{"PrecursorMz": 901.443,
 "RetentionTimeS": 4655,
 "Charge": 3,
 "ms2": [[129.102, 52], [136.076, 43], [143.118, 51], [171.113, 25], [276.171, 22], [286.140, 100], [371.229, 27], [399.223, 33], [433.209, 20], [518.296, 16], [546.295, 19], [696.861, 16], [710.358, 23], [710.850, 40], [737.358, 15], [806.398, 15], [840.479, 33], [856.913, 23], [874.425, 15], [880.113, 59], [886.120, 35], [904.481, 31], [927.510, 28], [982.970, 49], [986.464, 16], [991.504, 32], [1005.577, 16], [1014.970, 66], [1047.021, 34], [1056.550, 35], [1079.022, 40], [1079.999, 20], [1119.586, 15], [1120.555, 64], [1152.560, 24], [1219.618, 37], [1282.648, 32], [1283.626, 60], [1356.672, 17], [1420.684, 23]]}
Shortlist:
1. GIDLFKGPQYYHYESPMILAM[Oxidation]GR (about even, 50%)
2. GIDLFKGPQYYHYESPM[Oxidation]ILAMGR (about even, 50%)
Annotation, assuming the first: 904.48: y8+, 991.50: y9+ +S, 1120.56: y10+ +E, 1283.63: y11+ +Y, 1420.68: y12+ +H, 710.85: y12++, 986.46: y16++, 1014.97: y17++ +G, 1079.02: y18++ +K, 1152.56: y19++ +F, 806.40: y20+++ +L, 171.11: b2+ +GI, 286.14: b3+ +D, 399.22: b4+ +L, 546.30: b5+ +F, 1119.59: b10+, 1282.65: b11+ +Y, 710.36: b12++ +H, 840.48: y8-CH4SO+, 927.51: y9-CH4SO+, 1056.55: y10-CH4SO+, 1219.62: y11-CH4SO+, 1356.67: y12-CH4SO+, 982.97: y17-CH4SO++, 1047.02: y18-CH4SO++, 143.12: a2+, 371.23: a4+, 880.11: prec-CH4SO+++, 276.17: internal FK, 136.08: Imm-Y

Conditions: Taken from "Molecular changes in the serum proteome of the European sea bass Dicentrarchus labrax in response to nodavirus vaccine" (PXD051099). Species: Dicentrarchus labrax. Recorded for this sample: material: blood serum. Enzymatic digestion was performed using trypsin. Mass spectrometer: Orbitrap Exploris 480.